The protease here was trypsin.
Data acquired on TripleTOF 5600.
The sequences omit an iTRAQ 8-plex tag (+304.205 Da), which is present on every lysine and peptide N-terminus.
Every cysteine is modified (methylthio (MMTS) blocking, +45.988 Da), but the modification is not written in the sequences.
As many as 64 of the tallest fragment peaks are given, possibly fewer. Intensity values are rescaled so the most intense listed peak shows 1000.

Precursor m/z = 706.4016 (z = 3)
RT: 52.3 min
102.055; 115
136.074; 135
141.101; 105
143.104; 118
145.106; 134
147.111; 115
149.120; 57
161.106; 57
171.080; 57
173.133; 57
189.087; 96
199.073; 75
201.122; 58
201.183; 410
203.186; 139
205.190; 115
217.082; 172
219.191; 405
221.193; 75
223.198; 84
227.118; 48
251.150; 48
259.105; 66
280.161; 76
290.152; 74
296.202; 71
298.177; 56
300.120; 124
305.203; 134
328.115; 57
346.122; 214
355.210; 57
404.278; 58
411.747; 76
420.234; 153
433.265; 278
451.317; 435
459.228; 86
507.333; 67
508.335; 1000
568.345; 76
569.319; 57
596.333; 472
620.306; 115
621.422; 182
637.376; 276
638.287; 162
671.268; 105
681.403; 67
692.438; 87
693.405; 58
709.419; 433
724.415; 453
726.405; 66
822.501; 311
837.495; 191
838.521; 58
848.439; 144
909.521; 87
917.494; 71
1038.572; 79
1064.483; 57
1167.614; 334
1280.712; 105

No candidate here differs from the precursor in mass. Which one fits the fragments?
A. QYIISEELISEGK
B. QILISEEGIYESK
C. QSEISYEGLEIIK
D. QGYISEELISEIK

The peptide is QYIISEELISEGK (A). Ion matches (b and y): 13 for A, 2 for B, 2 for C and 3 for D.

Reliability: very high, 99%
Labelled peaks:
Imm-E	102.055
Imm-Y	136.074
internal-SE-CO	189.087
internal-IS	201.122
internal-SE	217.082
internal-SEE-H2O	328.115
internal-SEE	346.122
b1	433.265
y1	451.317
y2	508.335
a2	568.345
b2	596.333
y3	637.376
b3	709.419
y4	724.415
b4	822.501
y5	837.495
b5	909.521
b6	1038.572
b7	1167.614
b8	1280.712